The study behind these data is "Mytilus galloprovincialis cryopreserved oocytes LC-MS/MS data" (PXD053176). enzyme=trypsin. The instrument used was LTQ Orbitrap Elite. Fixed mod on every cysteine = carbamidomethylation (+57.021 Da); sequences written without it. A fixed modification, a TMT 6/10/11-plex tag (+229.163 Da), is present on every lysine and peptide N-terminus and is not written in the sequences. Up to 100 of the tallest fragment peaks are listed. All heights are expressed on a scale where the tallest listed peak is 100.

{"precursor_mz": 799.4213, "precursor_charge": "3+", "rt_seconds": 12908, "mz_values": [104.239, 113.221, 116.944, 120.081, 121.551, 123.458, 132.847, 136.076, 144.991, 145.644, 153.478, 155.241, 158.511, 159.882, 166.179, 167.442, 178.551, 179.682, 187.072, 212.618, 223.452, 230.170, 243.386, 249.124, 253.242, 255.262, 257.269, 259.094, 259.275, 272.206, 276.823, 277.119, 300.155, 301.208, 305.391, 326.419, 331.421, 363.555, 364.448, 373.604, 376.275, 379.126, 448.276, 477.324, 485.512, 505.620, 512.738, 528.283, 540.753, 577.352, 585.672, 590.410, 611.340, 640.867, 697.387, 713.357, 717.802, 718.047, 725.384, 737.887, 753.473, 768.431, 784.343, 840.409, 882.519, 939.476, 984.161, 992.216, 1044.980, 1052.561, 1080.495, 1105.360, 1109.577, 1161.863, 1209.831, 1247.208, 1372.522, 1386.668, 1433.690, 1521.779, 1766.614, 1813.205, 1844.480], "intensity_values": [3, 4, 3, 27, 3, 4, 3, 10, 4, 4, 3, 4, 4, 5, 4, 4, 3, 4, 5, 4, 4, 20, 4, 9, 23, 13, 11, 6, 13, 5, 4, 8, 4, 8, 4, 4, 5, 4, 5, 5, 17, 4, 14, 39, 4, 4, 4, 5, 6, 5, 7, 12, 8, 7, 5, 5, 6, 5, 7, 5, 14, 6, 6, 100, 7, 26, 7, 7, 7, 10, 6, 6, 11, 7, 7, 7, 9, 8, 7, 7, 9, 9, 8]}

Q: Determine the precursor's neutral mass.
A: First m/z − 1.00728, then × 3: 2395.242 Da.

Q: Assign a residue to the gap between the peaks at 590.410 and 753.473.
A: The peaks are 163.063 apart, matching tyrosine (Y) with residue mass 163.063.

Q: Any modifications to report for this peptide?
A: Negative.

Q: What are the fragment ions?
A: b5 at 840.409, y2 at 477.324, immonium F at 120.081, b6 at 939.476, tag ion at 230.170, y1 at 376.275, b2 at 448.276, y4 at 753.473, y3 at 590.410, b8 at 1109.577, b7 at 1052.561, immonium Y at 136.076, int(EF-CO) at 249.124, b3 at 611.340, int(EF) at 277.119, b1 at 301.208, y5 at 882.519, b4 at 725.384, int(EE) at 259.094, a4 at 697.387, int(GE) at 187.072, int(LGE) at 300.155

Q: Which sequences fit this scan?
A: AFYNDVLGEFEEYITK [very high]

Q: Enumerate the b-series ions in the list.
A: b1, b2, b3, b4, b5, b6, b7 and b8.